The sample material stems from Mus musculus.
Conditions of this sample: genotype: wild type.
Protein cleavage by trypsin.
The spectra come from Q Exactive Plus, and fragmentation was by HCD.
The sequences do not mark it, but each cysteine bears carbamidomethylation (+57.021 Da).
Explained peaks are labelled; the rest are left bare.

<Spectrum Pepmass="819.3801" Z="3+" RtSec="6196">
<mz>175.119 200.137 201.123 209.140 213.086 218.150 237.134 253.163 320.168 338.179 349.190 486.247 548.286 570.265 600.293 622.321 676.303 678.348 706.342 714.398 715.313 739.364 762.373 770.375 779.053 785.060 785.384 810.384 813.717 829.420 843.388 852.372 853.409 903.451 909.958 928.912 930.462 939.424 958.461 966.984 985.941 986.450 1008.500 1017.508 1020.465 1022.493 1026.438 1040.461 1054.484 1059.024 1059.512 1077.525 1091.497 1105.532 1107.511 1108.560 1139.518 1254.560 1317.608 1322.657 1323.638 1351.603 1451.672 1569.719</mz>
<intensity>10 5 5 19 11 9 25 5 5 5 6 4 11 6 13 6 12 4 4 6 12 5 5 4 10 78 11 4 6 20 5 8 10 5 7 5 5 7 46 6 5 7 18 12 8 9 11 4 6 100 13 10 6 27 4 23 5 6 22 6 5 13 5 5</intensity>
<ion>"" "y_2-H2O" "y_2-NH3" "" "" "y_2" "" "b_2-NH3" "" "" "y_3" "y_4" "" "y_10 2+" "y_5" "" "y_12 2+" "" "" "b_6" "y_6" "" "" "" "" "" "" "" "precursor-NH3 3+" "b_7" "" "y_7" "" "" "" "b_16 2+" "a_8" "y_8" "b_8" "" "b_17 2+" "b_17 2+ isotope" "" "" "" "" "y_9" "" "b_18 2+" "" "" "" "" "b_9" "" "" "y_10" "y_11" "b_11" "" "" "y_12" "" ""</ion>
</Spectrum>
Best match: LRFPAEDEFPDLSSHN(+0.98)NHMAK
Confidence: good, 95%
Also possible: LRFPAEDEFPDLSSHNN(+0.98)HMAK [speculative, 5%]
Chemical formula: C107H158N30O35S | Precursor error: -1.7 ppm | Order not fixed by the main ion series: L1-E6, A20-K21